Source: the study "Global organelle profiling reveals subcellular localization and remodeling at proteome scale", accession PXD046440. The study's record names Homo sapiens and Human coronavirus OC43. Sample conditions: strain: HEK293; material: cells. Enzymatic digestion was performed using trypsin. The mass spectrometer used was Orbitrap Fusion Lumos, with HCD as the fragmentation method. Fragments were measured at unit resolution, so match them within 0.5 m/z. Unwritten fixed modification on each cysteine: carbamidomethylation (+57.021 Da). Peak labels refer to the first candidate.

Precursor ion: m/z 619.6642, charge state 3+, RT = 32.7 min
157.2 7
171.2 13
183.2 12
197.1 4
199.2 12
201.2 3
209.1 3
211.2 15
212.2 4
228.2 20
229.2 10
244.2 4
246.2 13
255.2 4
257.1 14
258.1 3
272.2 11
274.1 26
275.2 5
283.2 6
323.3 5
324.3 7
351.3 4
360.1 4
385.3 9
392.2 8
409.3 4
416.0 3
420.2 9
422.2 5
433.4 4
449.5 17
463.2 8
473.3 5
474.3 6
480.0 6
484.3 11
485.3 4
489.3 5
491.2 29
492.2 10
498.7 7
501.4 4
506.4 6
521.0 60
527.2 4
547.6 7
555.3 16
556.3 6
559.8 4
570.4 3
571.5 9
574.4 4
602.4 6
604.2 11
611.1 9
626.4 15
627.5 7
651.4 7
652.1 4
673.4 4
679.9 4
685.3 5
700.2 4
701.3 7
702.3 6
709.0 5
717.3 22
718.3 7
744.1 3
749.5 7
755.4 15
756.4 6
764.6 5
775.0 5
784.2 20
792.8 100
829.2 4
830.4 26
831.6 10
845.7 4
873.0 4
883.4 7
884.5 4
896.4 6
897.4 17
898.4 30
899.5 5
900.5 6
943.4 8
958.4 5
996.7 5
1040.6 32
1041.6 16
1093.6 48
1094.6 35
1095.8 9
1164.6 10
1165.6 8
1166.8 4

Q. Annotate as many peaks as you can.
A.
ion	m/z
a2	246.2
y2	272.2
b2	274.1
y3	385.3
y4	484.3
y4 isotope	485.3
y5	555.3
y6	626.4
y6 isotope	627.5
y12^2	651.4
y7	755.4
y7 isotope	756.4
y15^2	792.8
y8	883.4
y8 isotope	884.5
y10	1093.6
y10 isotope	1094.6
y11	1164.6
y11 isotope	1165.6

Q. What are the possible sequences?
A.
  LCPANHAPLQEAAVIPR (firm)